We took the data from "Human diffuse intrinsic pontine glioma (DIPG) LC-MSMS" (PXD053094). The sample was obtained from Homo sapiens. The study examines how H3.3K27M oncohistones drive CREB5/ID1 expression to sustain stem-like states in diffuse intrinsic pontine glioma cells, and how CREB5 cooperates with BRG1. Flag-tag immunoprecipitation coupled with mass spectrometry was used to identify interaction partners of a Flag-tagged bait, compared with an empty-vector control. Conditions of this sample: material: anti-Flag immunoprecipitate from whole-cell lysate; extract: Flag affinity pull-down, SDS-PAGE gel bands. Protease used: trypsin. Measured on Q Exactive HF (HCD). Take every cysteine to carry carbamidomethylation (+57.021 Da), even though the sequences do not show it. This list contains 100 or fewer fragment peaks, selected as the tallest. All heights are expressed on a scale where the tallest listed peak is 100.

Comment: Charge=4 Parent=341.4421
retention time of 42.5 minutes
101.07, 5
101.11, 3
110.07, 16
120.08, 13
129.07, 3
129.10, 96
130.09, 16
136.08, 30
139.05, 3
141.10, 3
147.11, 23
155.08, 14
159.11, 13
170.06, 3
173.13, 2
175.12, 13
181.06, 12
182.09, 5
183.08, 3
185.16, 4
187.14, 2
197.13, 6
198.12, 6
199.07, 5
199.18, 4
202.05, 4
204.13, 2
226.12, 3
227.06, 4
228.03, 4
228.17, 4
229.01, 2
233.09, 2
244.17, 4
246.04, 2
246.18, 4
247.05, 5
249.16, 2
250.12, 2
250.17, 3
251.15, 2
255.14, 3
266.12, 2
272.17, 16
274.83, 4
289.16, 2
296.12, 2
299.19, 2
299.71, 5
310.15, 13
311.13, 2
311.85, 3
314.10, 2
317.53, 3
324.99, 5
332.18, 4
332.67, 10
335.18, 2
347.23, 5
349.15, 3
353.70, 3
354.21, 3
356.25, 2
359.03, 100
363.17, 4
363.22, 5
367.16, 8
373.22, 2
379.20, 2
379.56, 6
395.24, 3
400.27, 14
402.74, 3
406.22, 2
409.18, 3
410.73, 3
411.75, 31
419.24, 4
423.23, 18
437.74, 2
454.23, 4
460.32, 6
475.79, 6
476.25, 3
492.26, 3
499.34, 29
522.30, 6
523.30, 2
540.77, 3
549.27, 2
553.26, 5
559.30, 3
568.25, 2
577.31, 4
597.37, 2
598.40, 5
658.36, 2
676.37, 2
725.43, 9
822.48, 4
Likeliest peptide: [Glu->pyro-Glu]-EDSVKPGAHLTVK (confidence 70%); none of these (confidence 30%)
Measured neutral mass: 1361.739 Da
Peak labels: 101.11 -> imm K | 110.07 -> imm H | 129.10 -> y1-H2O | 130.09 -> y1-NH3 | 147.11 -> y1 | 199.07 -> a2 | 226.12 -> int(PGA) | 227.06 -> b2 | 228.17 -> y2-H2O | 246.18 -> y2 | 266.12 -> int(GAH) | 274.83 -> y8+++ | 299.19 -> y5++ | 314.10 -> b3 | 317.53 -> y9+++ | 347.23 -> y3 | 354.21 -> y7-H2O++ | 363.17 -> int(PGAH) | 363.22 -> y7++ | 379.56 -> y11+++ | 402.74 -> y8-H2O++ | 406.22 -> b12+++ | 411.75 -> y8++ | 423.23 -> int(AHLT) | 460.32 -> y4 | 475.79 -> y9++ | 577.31 -> int(PGAHLT) | 597.37 -> y5 | 725.43 -> y7 | 822.48 -> y8